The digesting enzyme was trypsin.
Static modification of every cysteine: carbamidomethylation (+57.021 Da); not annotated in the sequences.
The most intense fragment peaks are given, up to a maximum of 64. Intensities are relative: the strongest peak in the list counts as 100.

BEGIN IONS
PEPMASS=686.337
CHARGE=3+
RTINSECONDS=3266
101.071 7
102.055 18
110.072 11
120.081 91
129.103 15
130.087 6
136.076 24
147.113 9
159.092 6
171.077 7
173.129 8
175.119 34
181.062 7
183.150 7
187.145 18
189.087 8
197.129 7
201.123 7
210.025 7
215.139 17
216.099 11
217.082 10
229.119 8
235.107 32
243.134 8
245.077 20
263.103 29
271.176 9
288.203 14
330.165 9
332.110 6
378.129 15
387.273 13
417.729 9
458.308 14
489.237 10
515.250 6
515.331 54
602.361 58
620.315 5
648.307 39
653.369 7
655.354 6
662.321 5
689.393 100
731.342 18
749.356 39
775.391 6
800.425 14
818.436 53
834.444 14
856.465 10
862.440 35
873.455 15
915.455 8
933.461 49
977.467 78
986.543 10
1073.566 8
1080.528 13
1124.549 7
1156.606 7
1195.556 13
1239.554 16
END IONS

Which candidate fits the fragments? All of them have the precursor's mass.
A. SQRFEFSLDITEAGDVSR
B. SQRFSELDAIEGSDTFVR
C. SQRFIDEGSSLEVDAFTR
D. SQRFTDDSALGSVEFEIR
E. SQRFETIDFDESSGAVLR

Which one? E, SQRFETIDFDESSGAVLR. Ion types: b and y; matched: 3 for A, 2 for B, 3 for C, 4 for D and 18 for E.

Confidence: firm, 99%
Explained peaks: 101.071 = imm. Q; 102.055 = imm. E; 120.081 = imm. F; 175.119 = y1; 187.145 = int(TI-28); 189.087 = int(ES-28); 197.129 = int(TI-18); 201.123 = int(ID-28); 215.139 = int(TI); 216.099 = b2; 217.082 = int(ES); 229.119 = int(ID); 235.107 = int(DF-28); 245.077 = int(DE); 263.103 = int(DF); 271.176 = y2-17; 288.203 = y2; 330.165 = int(TID); 332.110 = int(DES); 378.129 = int(DFD); 387.273 = y3; 458.308 = y4; 489.237 = b8^2+; 515.331 = y5; 602.361 = y6; 620.315 = a5; 648.307 = b5; 689.393 = y7; 731.342 = b6-18; 749.356 = b6; 800.425 = y8-18; 818.436 = y8; 834.444 = a7; 862.440 = b7; 915.455 = y9-18; 933.461 = y9; 977.467 = b8; 1080.528 = y10; 1195.556 = y11; 1239.554 = b10